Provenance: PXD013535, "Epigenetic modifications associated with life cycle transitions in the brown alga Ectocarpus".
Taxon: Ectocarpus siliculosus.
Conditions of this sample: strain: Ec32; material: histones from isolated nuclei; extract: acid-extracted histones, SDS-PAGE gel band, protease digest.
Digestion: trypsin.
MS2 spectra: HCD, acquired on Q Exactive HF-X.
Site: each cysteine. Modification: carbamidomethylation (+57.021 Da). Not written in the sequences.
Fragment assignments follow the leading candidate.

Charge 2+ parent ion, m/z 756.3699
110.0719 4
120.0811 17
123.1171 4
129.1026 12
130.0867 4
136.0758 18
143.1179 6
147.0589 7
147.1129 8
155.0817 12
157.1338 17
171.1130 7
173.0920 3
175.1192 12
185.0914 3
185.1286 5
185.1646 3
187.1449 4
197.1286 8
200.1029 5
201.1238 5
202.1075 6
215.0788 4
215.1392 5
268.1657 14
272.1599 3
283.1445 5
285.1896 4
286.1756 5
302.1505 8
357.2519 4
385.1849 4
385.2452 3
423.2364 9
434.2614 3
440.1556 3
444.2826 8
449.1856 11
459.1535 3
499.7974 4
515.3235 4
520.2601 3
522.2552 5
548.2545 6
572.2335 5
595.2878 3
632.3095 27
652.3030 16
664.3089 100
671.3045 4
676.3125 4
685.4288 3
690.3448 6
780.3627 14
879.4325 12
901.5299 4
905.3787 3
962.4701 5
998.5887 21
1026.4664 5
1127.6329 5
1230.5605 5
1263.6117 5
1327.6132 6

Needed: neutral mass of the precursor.
1510.725 Da, where the mass equals 2 times (m/z − 1.00728).

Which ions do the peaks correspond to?
120.08 Imm-F; 155.08 internal-PG; 157.13 a2; 175.12 y1; 185.13 b2; 268.17 internal-IPG; 302.15 internal-PGF; 423.24 y3; 449.19 internal-PGFM[Oxidation]; 548.25 internal-PGFM[Oxidation]V; 595.29 y5; 632.31 y12-CH4SO²⁺; 652.30 y6; 664.31 y12²⁺; 676.31 internal-PGFM[Oxidation]VQ; 780.36 y7; 879.43 y8; 962.47 y9-CH4SO; 1026.47 y9; 1230.56 y11; 1263.61 y12-CH4SO; 1327.61 y12

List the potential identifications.
AIPGFM[Oxidation]VQGGDFTR [secure, 99%]

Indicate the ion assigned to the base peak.
That peak, m/z 664.3089, is y12²⁺: the last 12 residues (PGFMVQGGDFTR), charge 2+.

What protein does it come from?
peptidylprolyl isomerase (Esi_0065_0096, D7G5J3), residues 242 to 255.